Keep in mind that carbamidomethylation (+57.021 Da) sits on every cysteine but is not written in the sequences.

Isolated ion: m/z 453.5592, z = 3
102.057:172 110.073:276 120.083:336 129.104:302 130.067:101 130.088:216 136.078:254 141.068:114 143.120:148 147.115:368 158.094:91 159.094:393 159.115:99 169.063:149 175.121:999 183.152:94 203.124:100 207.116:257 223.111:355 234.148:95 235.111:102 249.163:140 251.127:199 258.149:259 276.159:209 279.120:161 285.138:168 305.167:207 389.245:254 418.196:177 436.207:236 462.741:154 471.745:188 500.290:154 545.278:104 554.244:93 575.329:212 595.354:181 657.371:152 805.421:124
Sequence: (-18.01)-EGTFHTEWLEK
Est. probability: 0.70
Not ruled out: something else (prob. 0.30)
Observed mass: 1357.656 Da
Matched peaks: imm. E = 102.057, imm. H = 110.073, imm. F = 120.083, y1-H2O = 129.104, y1-NH3 = 130.088, a2 = 141.068, y1 = 147.115, imm. W = 159.094, b2 = 169.063, y2-H2O = 258.149, y2 = 276.159, int. FH = 285.138, y3 = 389.245, y7-H2O++ = 462.741, y7++ = 471.745, y8++ = 545.278, b5 = 554.244, y4 = 575.329, y6 = 805.421

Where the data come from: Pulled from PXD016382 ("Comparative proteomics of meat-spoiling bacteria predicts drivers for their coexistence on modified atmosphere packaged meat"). Recorded for this sample: material: bacterial cells; medium: meat simulation medium; time: exponential growth phase. Protein cleavage by trypsin. The instrument in this experiment was Q Exactive HF-X; ions were fragmented by HCD.